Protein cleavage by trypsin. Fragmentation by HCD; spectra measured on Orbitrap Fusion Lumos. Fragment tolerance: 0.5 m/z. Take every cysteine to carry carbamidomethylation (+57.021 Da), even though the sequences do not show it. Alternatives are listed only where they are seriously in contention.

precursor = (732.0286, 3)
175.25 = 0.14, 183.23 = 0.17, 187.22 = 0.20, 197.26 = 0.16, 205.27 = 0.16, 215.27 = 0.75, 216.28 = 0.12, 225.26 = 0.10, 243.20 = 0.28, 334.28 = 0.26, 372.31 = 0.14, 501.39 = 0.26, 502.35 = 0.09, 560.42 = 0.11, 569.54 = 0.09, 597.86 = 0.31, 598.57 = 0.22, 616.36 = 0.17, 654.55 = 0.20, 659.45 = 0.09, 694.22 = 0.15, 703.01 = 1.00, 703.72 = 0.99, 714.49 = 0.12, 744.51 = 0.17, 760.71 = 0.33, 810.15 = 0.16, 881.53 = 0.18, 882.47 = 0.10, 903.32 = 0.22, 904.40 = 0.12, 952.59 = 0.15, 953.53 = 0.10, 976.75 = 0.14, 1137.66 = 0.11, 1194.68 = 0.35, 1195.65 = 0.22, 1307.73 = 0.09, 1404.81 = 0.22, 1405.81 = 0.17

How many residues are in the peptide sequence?
Its length is 19 residues.

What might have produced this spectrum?
ELFGEVDPLGGQAHKDYYR
Confidence: firm, 99%
Other contenders: none

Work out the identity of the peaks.
- 175.25: y1+
- 501.39: y3+
- 616.36: y4+
- 744.51: y5+
- 881.53: y6+
- 952.59: y7+
- 1137.66: y9+
- 569.54: y9++
- 1194.68: y10+
- 597.86: y10++
- 1307.73: y11+
- 654.55: y11++
- 1404.81: y12+
- 703.01: y12++
- 760.71: y13++
- 810.15: y14++
- 903.32: y16++
- 976.75: y17++
- 243.20: b2+
- 560.42: y9-H2O++
- 225.26: b2-H2O+
- 372.31: b3-H2O+
- 215.27: a2+
- 502.35: y3+ iso1
- 882.47: y6+ iso1
- 953.53: y7+ iso1
- 1195.65: y10+ iso1
- 1405.81: y12+ iso1

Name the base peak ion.
The peak at m/z 703.01 is assigned to y12++, which represents the last 12 residues (PLGGQAHKDYYR), charge 2+.